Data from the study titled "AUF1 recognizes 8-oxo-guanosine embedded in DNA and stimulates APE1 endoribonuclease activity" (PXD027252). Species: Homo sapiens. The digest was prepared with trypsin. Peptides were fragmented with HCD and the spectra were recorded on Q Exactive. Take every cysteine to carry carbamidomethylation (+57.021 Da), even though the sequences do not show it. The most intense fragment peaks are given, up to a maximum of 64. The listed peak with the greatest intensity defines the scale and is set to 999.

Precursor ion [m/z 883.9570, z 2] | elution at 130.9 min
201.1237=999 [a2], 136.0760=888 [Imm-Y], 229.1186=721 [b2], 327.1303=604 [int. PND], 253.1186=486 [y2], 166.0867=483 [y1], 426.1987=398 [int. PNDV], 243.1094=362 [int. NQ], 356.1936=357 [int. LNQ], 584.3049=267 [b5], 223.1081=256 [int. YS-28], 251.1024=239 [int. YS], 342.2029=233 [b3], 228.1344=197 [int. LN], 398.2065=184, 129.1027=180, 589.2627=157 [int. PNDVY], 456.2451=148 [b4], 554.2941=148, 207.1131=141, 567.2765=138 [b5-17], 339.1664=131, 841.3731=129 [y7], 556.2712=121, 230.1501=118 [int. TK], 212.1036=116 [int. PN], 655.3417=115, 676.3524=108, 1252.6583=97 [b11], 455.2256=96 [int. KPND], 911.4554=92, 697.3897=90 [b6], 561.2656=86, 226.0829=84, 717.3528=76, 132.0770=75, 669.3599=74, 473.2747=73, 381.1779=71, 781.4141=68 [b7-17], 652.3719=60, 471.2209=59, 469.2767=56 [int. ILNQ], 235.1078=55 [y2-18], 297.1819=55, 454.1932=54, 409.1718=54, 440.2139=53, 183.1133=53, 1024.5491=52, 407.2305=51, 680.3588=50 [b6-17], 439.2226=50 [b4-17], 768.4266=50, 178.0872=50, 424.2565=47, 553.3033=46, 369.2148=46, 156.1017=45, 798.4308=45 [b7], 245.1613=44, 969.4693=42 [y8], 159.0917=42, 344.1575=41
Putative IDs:
* DILNQITKPNDVYSF	0.99
Modifications: none; Chemical formula: C80H123N19O26; Calculated monoisotopic mass: 1765.8887 Da; Mass error: +6.1 ppm; Explained intensity: 75%; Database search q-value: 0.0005; Species: Gallus gallus; Neutral mass: 1765.899 Da; Termini: one end was not made by the enzyme; Order not fixed by the main ion series: D1-I2, P9-D11, V12-Y13